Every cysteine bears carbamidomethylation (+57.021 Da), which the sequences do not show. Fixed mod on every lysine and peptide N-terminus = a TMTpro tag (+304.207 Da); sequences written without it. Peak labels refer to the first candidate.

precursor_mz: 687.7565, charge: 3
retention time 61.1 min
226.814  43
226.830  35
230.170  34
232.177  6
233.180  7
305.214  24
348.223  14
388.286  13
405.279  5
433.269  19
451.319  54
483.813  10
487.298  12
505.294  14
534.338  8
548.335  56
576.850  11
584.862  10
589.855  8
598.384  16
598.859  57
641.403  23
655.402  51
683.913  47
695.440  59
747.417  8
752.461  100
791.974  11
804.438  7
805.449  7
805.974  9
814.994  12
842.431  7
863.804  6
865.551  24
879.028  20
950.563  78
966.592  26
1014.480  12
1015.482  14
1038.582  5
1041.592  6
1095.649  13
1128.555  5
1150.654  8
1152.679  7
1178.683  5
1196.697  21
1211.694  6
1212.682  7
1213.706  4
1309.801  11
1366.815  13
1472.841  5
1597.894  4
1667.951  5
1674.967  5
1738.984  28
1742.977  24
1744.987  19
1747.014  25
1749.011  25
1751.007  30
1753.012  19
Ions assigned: 451.32 y1 +K, 598.38 y2 +F, 695.44 y3 +P, 348.22 y3^2+, 752.46 y4 +G, 865.55 y5 +L, 966.59 y6 +T, 814.99 y9^2+ +KTE, 433.27 b1 +Q, 483.81 b3^2+ +KT, 548.34 b4^2+ +E, 598.86 b5^2+ +T, 1309.80 b6 +L, 655.40 b6^2+, 1366.82 b7 +G, 683.91 b7^2+, 805.97 b9^2+ +PF, 589.86 b5-H2O^2+, 405.28 a1, 305.21 cleaved tag
Likeliest peptide: QKTETLGPFK
P(correct): 99%
Monoisotopic mass: 2060.2452 Da; Bonds covered: 8 of 9; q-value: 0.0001; Source protein: Putative lysophosphatidic acid acyltransferase (Bd1844, Q6MM04); Neutral mass: 2060.248 Da; Order not fixed by the main ion series: K2-T3
Further peaks fit a co-eluting peptide: AEIEGEIGDSHMGLAAR (3+, m/z 687.35): 487.30 y5, 505.29 b2, 747.42 b4, 804.44 b5, 842.43 y8, 1014.48 y10

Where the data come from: Sample source (organism): Bdellovibrio bacteriovorus HD100. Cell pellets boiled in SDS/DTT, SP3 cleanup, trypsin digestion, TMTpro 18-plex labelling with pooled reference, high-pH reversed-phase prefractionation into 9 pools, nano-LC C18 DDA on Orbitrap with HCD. Sample details: strain: HD100 and K-12 MG1655; material: cell pellet; genotype: wild type; medium: Ca/HEPES buffer. The protease here was trypsin. MS instrument: Orbitrap Fusion Lumos.